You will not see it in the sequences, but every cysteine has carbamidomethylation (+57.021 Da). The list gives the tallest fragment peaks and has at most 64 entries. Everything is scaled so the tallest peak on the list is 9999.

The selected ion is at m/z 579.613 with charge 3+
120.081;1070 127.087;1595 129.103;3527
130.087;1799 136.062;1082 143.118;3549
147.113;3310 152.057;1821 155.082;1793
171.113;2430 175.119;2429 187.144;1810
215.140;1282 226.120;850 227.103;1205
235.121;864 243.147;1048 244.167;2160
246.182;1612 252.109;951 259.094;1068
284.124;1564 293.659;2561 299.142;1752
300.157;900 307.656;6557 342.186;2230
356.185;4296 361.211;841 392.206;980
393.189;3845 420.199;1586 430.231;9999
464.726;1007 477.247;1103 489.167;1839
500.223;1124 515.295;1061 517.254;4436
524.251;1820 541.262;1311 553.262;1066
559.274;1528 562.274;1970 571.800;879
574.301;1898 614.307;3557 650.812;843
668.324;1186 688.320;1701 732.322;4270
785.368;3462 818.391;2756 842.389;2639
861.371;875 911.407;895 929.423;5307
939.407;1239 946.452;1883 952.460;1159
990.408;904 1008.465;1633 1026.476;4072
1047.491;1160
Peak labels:
ion	m/z
a2	127.087
y1-H2O	129.103
y1-NH3	130.087
y1	147.113
b2	155.082
int(PQ)	226.120
int(PE)	227.103
int(HP)	235.121
int(EE)	259.094
int(GPE)	284.124
b6-NH3^2+	299.142
b6^2+	307.656
b7^2+	356.185
a4	392.206
y7^2+	393.189
b4	420.199
y4	430.231
b5-NH3	500.223
b5	517.254
y5-H2O	541.262
y11-H2O^2+	553.262
y5	559.274
y11^2+	562.274
b6	614.307
y13-NH3^2+	650.812
y6	688.320
y7	785.368
y8	842.389
y9-H2O	911.407
y9	929.423
b10	952.460
y10-H2O	1008.465
y10	1026.476
Best hit: GPQHPPPPSGPEEPGEK
Assignment confidence: very strong
Modifications: none; Elemental formula: C76H113N21O26; Calculated monoisotopic mass: 1735.8166 Da; Explained intensity: 62%; Backbone bonds with an ion: 12 of 16; Taxon: Homo sapiens; Observed mass: 1735.817 Da

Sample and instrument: organism=Homo sapiens. Sample conditions: time: 1 h; method: label-free. The sample was digested using trypsin. Peptides were fragmented with HCD.